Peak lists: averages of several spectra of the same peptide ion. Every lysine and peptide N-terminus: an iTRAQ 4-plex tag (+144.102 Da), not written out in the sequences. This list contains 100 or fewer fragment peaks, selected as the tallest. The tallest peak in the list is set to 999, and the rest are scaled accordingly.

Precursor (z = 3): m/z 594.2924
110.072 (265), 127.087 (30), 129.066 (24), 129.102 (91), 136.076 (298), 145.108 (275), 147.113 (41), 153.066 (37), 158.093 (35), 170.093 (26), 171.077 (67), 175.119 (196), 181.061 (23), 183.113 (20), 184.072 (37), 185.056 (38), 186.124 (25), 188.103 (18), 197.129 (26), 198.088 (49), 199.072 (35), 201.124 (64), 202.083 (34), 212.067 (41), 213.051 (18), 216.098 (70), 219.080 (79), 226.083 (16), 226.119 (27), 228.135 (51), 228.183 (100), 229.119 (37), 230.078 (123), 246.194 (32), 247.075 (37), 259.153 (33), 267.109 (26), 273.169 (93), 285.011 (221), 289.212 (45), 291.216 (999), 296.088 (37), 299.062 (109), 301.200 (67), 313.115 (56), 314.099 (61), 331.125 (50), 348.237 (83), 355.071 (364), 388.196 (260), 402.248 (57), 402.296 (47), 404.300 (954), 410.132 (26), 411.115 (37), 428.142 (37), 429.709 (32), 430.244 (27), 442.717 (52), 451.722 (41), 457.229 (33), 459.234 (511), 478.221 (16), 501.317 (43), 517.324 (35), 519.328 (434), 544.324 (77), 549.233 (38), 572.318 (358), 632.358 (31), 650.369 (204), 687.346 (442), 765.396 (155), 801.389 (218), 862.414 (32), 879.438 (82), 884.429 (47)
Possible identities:
- QDALDNTNDMDLK (confident)
Matched intensity: 65%
Bonds covered: 12 of 12
Stretches of unproven order: none
Fragment assignments: 145.108 [tag ion], 188.103 [internal-NT-CO], 198.088 [internal-NT-H2O], 201.124 [internal-LD-CO], 202.083 [internal-DN-CO], 216.098 [internal-NT], 219.080 [internal-DM-CO], 229.119 [internal-LD], 230.078 [internal-DN], 247.075 [internal-DM], 273.169 [b1], 291.216 [y1], 313.115 [internal-DNT-H2O], 331.125 [internal-DNT], 388.196 [b2], 404.300 [y2], 459.234 [b3], 501.317 [y3-H2O], 519.328 [y3], 544.324 [a4], 572.318 [b4], 632.358 [y4-H2O], 650.369 [y4], 687.346 [b5], 765.396 [y5], 801.389 [b6], 862.414 [y6-NH3], 879.438 [y6], 884.429 [b7-H2O]

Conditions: organism=Plasmodium falciparum. The data were collected using HCD fragmentation.